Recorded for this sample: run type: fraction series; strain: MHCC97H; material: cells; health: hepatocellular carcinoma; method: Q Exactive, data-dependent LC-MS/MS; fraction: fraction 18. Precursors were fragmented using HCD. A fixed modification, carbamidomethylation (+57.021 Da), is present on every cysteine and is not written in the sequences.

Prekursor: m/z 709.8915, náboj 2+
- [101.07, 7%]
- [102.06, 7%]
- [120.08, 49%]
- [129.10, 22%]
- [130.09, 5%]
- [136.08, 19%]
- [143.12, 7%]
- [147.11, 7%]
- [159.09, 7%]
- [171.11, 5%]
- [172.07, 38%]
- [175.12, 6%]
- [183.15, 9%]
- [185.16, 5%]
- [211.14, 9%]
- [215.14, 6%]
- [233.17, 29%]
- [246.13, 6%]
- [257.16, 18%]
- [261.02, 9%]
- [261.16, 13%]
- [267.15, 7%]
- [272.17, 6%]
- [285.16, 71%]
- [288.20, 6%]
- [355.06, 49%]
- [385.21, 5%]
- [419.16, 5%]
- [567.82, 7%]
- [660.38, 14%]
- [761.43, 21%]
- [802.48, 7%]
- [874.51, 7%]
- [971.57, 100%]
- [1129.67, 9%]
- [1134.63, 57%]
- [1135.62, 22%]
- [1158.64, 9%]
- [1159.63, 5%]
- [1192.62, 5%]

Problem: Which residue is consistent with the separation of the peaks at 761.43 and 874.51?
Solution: A difference of 113.08 is observed; it matches leucine or isoleucine (L/I), residue mass 113.08.

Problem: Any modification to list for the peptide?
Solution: The answer is no.

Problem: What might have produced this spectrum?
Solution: NGIYPLTAFGLPR
Estimated probability: 0.99

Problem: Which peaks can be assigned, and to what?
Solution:
175.12: y1
272.17: y2
660.38: y6
761.43: y7
874.51: y8
971.57: y9
1134.63: y10
567.82: y10²⁺
172.07: b2
285.16: b3
267.15: b3-H2O
257.16: a3
143.12: int(GI-CO)
171.11: int(GI)
183.15: int(PL-CO)
211.14: int(PL)
215.14: int(LT)
120.08: F immonium
136.08: Y immonium

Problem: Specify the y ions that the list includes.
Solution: y1, y2, y6, y7, y8, y9 and y10.

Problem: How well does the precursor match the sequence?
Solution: From the calculated m/z, 709.8932, an error of -2.4 ppm follows.